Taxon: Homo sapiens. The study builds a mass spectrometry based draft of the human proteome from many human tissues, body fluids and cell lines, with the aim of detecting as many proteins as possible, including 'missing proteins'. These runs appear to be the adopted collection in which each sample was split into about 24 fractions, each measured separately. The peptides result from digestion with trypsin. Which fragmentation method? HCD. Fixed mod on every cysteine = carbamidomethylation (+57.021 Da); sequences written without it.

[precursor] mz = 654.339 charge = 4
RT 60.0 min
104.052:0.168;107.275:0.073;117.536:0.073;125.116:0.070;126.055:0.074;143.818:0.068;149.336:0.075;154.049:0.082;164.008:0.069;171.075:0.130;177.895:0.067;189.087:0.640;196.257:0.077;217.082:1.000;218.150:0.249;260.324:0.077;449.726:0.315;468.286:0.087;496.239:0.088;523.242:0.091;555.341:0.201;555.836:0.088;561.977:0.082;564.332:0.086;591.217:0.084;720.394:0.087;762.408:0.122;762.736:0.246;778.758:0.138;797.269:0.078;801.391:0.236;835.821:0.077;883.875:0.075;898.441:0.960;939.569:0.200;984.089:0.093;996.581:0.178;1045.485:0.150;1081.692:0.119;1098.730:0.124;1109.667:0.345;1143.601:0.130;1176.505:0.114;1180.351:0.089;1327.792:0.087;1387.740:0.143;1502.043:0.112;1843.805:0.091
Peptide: SEISGDLARLILGLMM(ox)PPAHYDAK
Match probability: 0.90
Mods: oxidation on M16; Theoretical neutral mass: 2613.3295 Da; Explained intensity: 54%; Backbone bonds with an ion: 8 of 23; Protein: Annexin A6 (ANXA6, P08133); Location: 419-442; Organism: Homo sapiens; Observed mass: 2613.327 Da; Residues whose order the peaks leave open: S1-E2, S4-L14, P18-H20, Y21-D22, A23-K24
Annotation:
m/z 104.052: immonium M
m/z 189.087: a2
m/z 217.082: b2
m/z 218.150: y2
m/z 449.726: y8 2+
m/z 496.239: y4
m/z 523.242: y9 2+
m/z 762.408: y21 3+
m/z 762.736: y21 3+ 13C
m/z 801.391: y7
m/z 898.441: y8
m/z 1045.485: y9
m/z 1176.505: y10